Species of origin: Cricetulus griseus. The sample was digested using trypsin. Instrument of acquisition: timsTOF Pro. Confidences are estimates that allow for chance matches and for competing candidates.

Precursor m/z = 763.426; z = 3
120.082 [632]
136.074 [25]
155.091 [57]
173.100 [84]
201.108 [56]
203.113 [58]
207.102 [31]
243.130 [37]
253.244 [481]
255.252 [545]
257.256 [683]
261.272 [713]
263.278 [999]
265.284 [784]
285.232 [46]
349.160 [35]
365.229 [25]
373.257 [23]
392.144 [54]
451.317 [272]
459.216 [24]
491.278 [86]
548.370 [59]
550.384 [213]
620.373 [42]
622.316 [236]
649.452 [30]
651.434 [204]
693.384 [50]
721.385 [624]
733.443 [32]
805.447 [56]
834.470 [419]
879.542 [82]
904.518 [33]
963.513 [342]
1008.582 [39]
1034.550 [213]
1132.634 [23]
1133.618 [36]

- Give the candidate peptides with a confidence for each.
  [TMTpro]-ADMVIEAVFEDLTVK[TMTpro]
Confidence: 99%
Alternative assignments: none found

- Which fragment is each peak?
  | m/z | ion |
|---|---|
| 120.082 | imm. F |
| 721.385 | b4 |
| 834.470 | b5 |
| 963.513 | b6 |
| 451.317 | y1 |
| 622.316 | b3 |
| 550.384 | y2 |
| 1034.550 | b7 |
| 651.434 | y3 |
| 491.278 | b2 |
| 879.542 | y5 |
| 392.144 | internal FED |
| 1008.582 | y6 |
| 1133.618 | b8 |

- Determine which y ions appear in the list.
  y1, y2, y3, y5 and y6.

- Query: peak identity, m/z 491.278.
  The peak at m/z 491.278 comes from b2, that is, the first 2 residues (AD), charge 1+.

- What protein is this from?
  Trifunctional enzyme subunit alpha, mitochondrial (Hadha, G3GXQ3), residues 441 to 455.

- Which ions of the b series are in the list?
  b2, b3, b4, b5, b6, b7 and b8.